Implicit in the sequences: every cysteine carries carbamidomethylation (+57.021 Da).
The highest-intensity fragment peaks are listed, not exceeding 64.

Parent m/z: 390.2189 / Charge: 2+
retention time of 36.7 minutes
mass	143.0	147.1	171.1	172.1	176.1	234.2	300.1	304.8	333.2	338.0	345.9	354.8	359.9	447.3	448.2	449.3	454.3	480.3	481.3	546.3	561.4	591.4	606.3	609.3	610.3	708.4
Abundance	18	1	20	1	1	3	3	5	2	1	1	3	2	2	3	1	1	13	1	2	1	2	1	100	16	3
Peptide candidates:
- AVEFVSK - 99%
Mods: none | Matched intensity: 89% | Bond coverage: 5 of 6 | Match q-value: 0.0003 | Source protein: Cof-type HAD-IIB family hydrolase (mhp483, Q600H2) | Protein's organism: Mesomycoplasma hyopneumoniae | Precursor neutral mass: 778.423 Da | Order taken from the database: S6-K7
Labelled peaks: 609.3 y5, 171.1 b2, 143.0 a2, 610.3 y5 iso1, 480.3 y4, 354.8 y6^2, 234.2 y2, 300.1 b3, 708.4 y6, 591.4 y5-H2O, 546.3 b5, 333.2 y3, 447.3 b4, 481.3 y4 iso1

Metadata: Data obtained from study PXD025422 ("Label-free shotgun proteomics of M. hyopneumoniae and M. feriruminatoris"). Species listed for the study: Mesomycoplasma hyopneumoniae 232 and Mycoplasma feriruminatoris. Sample conditions: strain: 232; material: cells; medium: Hayflick medium without glucose with 0.5% sodium pyruvate; time: 48 h growth. The digest was prepared with trypsin. The instrument was LTQ Orbitrap Velos, and the fragmentation method was CID. Fragment m/z values are accurate only to about 0.5.